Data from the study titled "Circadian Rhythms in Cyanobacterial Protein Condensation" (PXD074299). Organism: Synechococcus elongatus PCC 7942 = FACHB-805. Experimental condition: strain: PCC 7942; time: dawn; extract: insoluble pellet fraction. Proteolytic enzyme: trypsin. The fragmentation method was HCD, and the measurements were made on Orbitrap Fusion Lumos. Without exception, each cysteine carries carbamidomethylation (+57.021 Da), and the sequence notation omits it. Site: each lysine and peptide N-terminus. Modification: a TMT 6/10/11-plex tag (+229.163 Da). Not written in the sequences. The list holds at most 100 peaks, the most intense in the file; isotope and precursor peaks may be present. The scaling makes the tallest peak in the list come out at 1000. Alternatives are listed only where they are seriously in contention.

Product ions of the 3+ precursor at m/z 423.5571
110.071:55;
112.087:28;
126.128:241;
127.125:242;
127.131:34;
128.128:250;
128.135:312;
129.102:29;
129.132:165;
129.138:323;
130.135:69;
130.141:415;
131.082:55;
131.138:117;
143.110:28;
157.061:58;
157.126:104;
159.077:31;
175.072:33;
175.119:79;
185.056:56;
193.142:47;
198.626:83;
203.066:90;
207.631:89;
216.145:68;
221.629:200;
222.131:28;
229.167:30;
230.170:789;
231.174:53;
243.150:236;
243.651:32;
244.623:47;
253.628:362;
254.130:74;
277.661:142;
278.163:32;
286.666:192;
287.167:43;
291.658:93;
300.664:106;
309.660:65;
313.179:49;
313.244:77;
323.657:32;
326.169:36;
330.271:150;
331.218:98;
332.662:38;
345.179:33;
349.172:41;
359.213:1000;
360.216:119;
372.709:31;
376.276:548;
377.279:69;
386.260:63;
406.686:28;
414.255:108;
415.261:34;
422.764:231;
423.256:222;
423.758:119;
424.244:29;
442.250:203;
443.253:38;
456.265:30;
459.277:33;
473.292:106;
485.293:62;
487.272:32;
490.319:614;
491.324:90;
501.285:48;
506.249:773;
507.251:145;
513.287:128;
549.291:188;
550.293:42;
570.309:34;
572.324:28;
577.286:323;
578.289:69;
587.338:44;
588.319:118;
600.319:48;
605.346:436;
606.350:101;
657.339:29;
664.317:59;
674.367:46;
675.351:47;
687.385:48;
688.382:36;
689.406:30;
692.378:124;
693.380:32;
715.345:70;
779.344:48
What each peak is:
reporter ion	126.128
reporter ion	127.125
reporter ion	127.131
reporter ion	128.128
reporter ion	128.135
reporter ion	129.132
reporter ion	129.138
reporter ion	130.135
reporter ion	130.141
internal AS-28	131.082
reporter ion	131.138
internal AS	159.077
internal SD-28	175.072
internal SD-18	185.056
internal SD	203.066
intact tag	230.170
intact tag isotope	231.174
a1	331.218
b1	359.213
b1 isotope	360.216
y1	376.276
y1 isotope	377.279
b2-64	442.250
b2-64 isotope	443.253
y2-17	473.292
y2	490.319
y2 isotope	491.324
b2	506.249
b2 isotope	507.251
b3-64	513.287
a3	549.291
a3 isotope	550.293
b3	577.286
b3 isotope	578.289
y3-18	587.338
y3-17	588.319
b4-64	600.319
y3	605.346
y3 isotope	606.350
b4	664.317
y4-18	674.367
y4-17	675.351
y4	692.378
y4 isotope	693.380
b5-64	715.345
b5	779.344
Assignment: EM(ox)ASDNK
Match confidence: almost certain, 99%
Runners-up: none
PTMs: oxidation on M2
Calculated mass: 1267.6484 Da
Error: +0.8 ppm
Bond coverage: 6 of 6
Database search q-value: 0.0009
Stretches of unproven order: none